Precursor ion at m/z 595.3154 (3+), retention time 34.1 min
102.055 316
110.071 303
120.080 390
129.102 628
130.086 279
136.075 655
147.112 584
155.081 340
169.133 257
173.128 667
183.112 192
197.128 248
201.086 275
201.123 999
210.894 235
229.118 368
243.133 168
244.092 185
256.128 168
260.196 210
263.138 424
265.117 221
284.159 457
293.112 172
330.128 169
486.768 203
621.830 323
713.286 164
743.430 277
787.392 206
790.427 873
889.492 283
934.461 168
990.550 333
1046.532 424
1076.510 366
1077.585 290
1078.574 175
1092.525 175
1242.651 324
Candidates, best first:
- VEAELPVSSEPEEIKK, 0.90
Formula: C78H130N18O29 | Calculated monoisotopic mass: 1782.9251 Da | Precursor error: -0.4 ppm | Bonds covered: 5 of 15 | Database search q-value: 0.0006 | From protein: Nesprin-1-like (LOC116308019, A0A6P8J3K3) | Location: 6383-6398 | Precursor neutral mass: 1782.924 Da
Ion assignments: 102.055 immonium E; 129.102 y1-H2O; 130.086 y1-NH3; 147.112 y1; 201.123 a2; 229.118 b2; 284.159 internal-PVS; 330.128 internal-EAE; 621.830 y11²⁺; 743.430 y6; 1046.532 y9; 1242.651 y11

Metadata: Material from Actinia fragacea was analysed. Recorded for this sample: extract: SDT buffer protein extract, trypsin digest. Protein digestion was performed with trypsin. Acquisition instrument: Q Exactive HF.